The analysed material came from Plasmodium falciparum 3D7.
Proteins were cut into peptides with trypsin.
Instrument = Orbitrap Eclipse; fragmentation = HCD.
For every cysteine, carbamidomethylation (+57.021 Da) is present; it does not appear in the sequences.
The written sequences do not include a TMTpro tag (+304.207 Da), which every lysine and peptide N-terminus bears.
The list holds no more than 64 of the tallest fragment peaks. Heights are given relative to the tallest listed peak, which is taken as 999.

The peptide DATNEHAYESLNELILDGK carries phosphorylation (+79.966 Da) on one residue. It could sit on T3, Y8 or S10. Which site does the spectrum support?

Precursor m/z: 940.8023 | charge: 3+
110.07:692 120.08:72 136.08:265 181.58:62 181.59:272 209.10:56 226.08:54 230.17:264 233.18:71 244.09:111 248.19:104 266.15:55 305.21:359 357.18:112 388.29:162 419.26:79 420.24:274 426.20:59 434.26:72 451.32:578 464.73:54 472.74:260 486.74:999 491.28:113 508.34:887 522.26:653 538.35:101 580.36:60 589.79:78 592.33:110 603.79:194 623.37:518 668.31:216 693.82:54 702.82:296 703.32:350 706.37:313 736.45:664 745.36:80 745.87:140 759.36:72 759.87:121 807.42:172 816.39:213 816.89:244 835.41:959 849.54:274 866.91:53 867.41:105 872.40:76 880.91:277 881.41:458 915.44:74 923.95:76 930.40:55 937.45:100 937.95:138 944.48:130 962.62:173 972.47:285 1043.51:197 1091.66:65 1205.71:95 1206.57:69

The peptide is DATNEHAYES(+79.97)LNELILDGK; the site is S10. For b8++ at 603.79, b9++ at 668.31 and b8 at 1206.57, S10 gives a match and placement on Y8 gives none. Looking at b6++ at 486.74, b7++ at 522.26 and b5 at 835.41, the match is with S10, not with T3.

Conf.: 99%
Ion assignments:
- 451.32: y1
- 508.34: y2
- 623.37: y3
- 736.45: y4
- 849.54: y5
- 962.62: y6
- 1091.66: y7
- 1205.71: y8
- 420.24: b1
- 491.28: b2
- 592.33: b3
- 706.37: b4
- 835.41: b5
- 972.47: b6
- 486.74: b6++
- 1043.51: b7
- 522.26: b7++
- 1206.57: b8
- 603.79: b8++
- 668.31: b9++
- 702.82: b10-H3PO4++
- 759.36: b11-H3PO4++
- 816.39: b12-H3PO4++
- 880.91: b13-H3PO4++
- 937.45: b14-H3PO4++
- 807.42: a5
- 944.48: a6
- 209.10: internal HA
- 226.08: internal NE-H2O
- 244.09: internal NE
- 357.18: internal LNE
- 110.07: Imm-H
- 136.08: Imm-Y
- 305.21: intact tag
- 703.32: b10-H3PO4++ iso1
- 759.87: b11-H3PO4++ iso1
- 816.89: b12-H3PO4++ iso1
- 881.41: b13-H3PO4++ iso1
- 937.95: b14-H3PO4++ iso1